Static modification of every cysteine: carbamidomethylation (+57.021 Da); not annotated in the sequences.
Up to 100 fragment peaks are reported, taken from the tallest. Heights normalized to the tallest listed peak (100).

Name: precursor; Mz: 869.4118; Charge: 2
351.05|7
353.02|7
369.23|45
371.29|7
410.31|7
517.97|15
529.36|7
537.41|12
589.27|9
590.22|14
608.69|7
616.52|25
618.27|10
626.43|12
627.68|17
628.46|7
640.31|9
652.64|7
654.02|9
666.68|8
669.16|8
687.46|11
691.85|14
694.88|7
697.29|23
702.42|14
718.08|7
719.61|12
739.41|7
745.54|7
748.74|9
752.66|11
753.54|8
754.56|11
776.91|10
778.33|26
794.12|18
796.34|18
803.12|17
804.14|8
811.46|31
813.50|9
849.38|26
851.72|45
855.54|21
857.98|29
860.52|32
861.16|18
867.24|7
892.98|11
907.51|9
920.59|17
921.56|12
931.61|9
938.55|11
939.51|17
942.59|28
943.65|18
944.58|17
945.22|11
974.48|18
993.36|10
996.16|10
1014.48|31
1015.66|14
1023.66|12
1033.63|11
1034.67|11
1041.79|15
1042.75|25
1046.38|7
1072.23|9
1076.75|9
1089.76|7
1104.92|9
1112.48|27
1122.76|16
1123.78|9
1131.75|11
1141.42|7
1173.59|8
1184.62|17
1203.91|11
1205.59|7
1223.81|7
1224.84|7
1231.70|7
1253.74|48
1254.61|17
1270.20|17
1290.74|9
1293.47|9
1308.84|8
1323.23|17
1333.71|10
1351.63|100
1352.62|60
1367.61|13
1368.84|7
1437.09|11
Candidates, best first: {"GSGGGAPAAAVAALASTGS[+79.9663]GK": 0.75, "GSGGGAPAAAVAALAST[+79.9663]GSGK": 0.15, "GSGGGAPAAAVAALAS[+79.9663]TGSGK": 0.10}
Measured neutral mass: 1736.809 Da
Ion assignments under the best match:
  353.02 y3-H2O
  369.23 b6-H2O
  371.29 y3
  529.36 y5
  589.27 y7-H3PO4
  697.29 b10
  702.42 y8-H3PO4
  778.33 b11-H2O
  796.34 b11
  849.38 b12-H2O
  860.52 parent-H2O²⁺
  938.55 b13
  1014.48 y12-H3PO4
  1015.66 y12-H3PO4 M+1
  1112.48 y12
  1253.74 y15-H3PO4
  1254.61 y14
  1351.63 y15
  1352.62 y15 M+1
  1367.61 b18

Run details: Protease used: trypsin. The instrument was LTQ Orbitrap. The fragment scans are low resolution (about ±0.5 m/z).